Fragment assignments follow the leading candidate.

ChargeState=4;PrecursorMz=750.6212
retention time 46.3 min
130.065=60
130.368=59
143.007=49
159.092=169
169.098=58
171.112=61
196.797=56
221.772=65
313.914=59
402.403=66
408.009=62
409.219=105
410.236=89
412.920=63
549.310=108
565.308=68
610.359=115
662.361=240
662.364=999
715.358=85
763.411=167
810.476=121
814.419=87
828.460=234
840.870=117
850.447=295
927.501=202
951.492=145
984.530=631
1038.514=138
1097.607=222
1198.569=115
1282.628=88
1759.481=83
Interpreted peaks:
* 409.219 = y3
* 565.308 = y5
* 662.361 = y6
* 763.411 = y7
* 850.447 = y8
* 951.492 = y9
* 1038.514 = y10
* 1198.569 = y11
* 715.358 = b6
* 927.501 = b8
* 984.530 = b9
* 1097.607 = b10
* 549.310 = b10++
* 171.112 = GI internal
* 159.092 = Imm-W
Putative peptide: [Carbamidomethyl]-KNGAWTLVGIVSWGSSTC[Carbamidomethyl]STSTPGVYAR
How sure: 0.20
Alternative assignments: K[Carbamidomethyl]NGAWTLVGIVSWGSSTC[Carbamidomethyl]STSTPGVYAR - 0.15

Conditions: Proteins were subjected to digestion with trypsin. Fragmentation technique: HCD.